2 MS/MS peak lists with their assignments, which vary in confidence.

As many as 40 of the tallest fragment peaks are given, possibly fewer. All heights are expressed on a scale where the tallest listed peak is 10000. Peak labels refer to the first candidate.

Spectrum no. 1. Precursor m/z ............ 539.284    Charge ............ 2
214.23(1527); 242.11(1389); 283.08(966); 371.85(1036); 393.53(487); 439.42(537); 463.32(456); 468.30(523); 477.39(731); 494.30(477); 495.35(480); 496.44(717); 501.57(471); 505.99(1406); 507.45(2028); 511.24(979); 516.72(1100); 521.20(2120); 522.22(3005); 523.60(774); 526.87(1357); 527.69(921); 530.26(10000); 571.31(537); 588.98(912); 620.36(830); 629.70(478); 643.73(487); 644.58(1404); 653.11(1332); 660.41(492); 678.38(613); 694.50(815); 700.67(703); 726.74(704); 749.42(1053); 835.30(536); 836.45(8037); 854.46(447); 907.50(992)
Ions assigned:
507.45: y(5)
620.36: y(6)
749.42: y(7)
836.45: y(8)
907.50: y(9)
242.11: b(2)
571.31: b(5)
214.23: a(2)
530.26: precursor-18(2+)
Peptide call: (cam)-LASELGTAMK
Match probability: 0.80
Other candidates: anything else (confidence 0.20)
Observed mass: 1076.553 Da

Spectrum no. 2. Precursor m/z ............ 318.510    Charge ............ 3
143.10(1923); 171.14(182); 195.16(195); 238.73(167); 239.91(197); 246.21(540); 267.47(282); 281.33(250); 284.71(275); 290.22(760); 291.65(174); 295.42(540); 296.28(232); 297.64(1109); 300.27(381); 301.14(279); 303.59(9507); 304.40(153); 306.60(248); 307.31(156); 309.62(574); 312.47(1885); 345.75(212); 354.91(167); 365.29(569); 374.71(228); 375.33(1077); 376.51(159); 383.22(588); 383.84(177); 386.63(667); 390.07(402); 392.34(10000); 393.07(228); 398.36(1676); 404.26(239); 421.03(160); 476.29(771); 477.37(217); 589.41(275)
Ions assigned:
246.21: y(2)
375.33: y(3)
476.29: y(4)
589.41: y(5)
295.42: y(5)(2+)
392.34: y(6)(2+)
365.29: b(3)
290.22: b(5)(2+)
143.10: a(2)
376.51: y(3) isotope
477.37: y(4) isotope
Peptide call: IGH(cam)ITEAR
Match probability: 0.60
Other candidates: (cam)-IGHITEAR (confidence 0.30)
Observed mass: 952.508 Da

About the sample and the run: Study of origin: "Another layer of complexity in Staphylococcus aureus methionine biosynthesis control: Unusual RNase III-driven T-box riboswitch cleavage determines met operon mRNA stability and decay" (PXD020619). Species sampled: Staphylococcus aureus subsp. aureus str. Newman. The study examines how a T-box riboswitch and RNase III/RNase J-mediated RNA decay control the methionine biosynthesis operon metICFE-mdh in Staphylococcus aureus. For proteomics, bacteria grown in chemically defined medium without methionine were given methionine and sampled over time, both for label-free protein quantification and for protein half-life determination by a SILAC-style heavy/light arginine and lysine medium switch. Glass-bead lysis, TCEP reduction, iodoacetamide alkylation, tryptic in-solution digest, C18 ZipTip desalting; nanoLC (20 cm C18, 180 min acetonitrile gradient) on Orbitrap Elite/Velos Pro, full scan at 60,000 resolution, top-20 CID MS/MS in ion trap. Sample details: strain: Newman; material: cells; medium: chemically defined medium without methionine; treatment: methionine addition after methionine deprivation; dose: 10 mM methionine; time: 60 min after methionine addition; method: Orbitrap Elite, label-free. For digestion, trypsin was used. The fragmentation method was CID. Fragment m/z values are accurate only to about 0.5.